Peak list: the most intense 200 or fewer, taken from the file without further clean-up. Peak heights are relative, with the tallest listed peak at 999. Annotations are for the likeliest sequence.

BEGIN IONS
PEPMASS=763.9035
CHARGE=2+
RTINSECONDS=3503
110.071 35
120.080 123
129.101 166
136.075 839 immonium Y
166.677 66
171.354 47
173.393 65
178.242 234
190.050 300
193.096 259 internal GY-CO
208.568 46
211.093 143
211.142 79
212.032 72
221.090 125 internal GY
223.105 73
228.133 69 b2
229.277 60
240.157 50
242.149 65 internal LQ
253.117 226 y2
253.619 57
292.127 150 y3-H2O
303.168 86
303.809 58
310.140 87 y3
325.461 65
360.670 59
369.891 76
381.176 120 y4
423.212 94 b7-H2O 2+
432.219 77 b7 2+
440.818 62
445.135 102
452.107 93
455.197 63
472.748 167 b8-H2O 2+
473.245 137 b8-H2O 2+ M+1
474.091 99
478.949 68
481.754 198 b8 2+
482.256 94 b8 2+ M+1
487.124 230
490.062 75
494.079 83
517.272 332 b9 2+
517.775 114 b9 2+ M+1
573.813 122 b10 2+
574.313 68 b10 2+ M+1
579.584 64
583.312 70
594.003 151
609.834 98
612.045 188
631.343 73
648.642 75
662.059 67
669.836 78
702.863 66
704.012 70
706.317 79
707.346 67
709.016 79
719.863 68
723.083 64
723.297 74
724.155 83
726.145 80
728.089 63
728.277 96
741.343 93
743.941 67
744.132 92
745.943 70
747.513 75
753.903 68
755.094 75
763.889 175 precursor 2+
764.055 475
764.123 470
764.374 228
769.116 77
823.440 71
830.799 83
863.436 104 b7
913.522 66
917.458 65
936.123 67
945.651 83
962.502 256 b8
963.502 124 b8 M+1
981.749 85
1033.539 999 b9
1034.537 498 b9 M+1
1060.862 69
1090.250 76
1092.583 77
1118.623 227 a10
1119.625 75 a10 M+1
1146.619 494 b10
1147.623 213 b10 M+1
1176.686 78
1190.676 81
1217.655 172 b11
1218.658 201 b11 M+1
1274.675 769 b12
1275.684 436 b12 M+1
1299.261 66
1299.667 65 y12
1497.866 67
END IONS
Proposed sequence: NLQRSYTVAIAGYA
Probability correct: 99%
PTMs: none | Elemental formula: C68H107N19O21 | Error: +2.3 ppm | Explained intensity: 52% | Backbone bonds with an ion: 7 of 13 | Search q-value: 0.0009 | Protein: Complement C3 (C3, P01024) | Organism: Homo sapiens | Neutral mass: 1525.792 Da | Residues whose order the peaks leave open: N1-L2, Q3-T7, Y13-A14

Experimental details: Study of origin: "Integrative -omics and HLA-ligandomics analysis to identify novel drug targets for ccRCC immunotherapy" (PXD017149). The sample analysed here came from Homo sapiens. There was no protease digestion in this experiment. Setup: LTQ Orbitrap, HCD.